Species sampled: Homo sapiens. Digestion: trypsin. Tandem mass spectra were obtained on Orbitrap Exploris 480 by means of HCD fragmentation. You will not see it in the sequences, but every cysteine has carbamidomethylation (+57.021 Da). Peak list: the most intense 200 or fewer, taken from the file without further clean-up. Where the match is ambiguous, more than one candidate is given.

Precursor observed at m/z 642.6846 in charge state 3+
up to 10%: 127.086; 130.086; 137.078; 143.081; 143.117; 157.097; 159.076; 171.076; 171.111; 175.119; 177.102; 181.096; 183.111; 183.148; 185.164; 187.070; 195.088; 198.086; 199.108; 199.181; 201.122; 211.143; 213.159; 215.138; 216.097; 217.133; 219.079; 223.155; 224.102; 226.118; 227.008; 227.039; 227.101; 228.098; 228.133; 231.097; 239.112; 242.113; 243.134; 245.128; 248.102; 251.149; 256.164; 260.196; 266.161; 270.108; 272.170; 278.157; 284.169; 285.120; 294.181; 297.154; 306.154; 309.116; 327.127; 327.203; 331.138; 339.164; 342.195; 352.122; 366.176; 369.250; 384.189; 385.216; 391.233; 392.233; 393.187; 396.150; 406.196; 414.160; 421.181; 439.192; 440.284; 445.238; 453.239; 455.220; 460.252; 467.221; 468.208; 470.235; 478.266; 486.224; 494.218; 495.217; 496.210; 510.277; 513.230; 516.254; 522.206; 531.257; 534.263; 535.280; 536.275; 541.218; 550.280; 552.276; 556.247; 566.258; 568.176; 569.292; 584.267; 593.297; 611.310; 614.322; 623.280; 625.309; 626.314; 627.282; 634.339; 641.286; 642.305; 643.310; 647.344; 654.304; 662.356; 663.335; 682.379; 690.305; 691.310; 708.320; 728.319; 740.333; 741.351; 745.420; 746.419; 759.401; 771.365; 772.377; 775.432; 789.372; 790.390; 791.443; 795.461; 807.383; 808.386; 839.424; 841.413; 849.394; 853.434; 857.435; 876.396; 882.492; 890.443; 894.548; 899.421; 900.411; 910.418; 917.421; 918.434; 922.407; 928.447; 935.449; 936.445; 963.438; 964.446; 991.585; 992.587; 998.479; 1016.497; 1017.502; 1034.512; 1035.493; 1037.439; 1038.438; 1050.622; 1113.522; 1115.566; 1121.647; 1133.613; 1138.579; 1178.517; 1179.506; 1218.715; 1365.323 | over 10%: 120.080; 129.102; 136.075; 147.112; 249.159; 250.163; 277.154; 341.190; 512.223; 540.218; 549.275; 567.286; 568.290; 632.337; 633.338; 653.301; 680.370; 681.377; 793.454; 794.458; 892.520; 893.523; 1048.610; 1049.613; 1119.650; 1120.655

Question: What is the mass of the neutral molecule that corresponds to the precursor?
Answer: The value is 1925.032 Da, the product of (m/z − 1.00728) and 3.

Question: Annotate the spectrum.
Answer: y1 +K = 147.112; y2 +H = 284.169; y3 +G = 341.190; y4 +E = 470.235; y5 +P = 567.286; y6 +L = 680.370; y7 +L = 793.454; y8 +V = 892.520; y9 +V = 991.585; y10 +G = 1048.610; y11 +A = 1119.650; y12 +V = 1218.715; b2 +YL = 277.154; b3 +E = 406.196; b7 = 708.320; b8 +V = 807.383; b10 +AG = 935.449; b11 +V = 1034.512; y1-H2O = 129.102; y1-NH3 = 130.086; y2-H2O = 266.161; y5-H2O = 549.275; y6-H2O = 662.356; b7-H2O = 690.305; b8-H2O = 789.372; b11-H2O = 1016.497; b12-H2O = 1115.566; a2 = 249.159; int VA-CO = 143.117; int GV = 157.097; int GT = 159.076; int VA = 171.111; int LP-CO = 183.148; int VL-CO = 185.164; int EG = 187.070; int GH = 195.088; int GTG-H2O = 198.086; int PE-CO = 199.108; int LP = 211.143; int VL = 213.159; int LE-CO = 215.138; int GTG = 216.097; int PE = 227.101; int VAG = 228.133; int LE = 243.134; int GVV = 256.164; int VAGV = 327.203; int GVVL = 369.250; int PEGH = 421.181; immonium Y = 136.075; immonium Y 13C = 137.078; a2 13C = 250.163; b2 13C = 278.157; y3 13C = 342.195; y5-H2O 13C = 550.280; y5 13C = 568.290; y5 13C2 = 569.292; y6 13C = 681.377; y6 13C2 = 682.379; b7-H2O 13C = 691.310; y7 13C = 794.458; y7 13C2 = 795.461; b8 13C = 808.386; y8 13C = 893.523; b10 13C = 936.445; y9 13C = 992.587; b11-H2O 13C = 1017.502; y10 13C = 1049.613; y10 13C2 = 1050.622; y11 13C = 1120.655

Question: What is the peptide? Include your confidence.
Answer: YLEGTGSVAGVVLLPEGHK (0.99)

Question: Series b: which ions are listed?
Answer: b2, b3, b7, b8, b10 and b11.

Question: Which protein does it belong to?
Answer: Epiplakin (EPPK1, P58107), residues 280 to 298.

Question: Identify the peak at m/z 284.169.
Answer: That peak, m/z 284.169, is y2: the last 2 residues (HK), charge 1+.

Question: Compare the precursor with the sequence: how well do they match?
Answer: Calc. m/z 642.6826, error +3.2 ppm.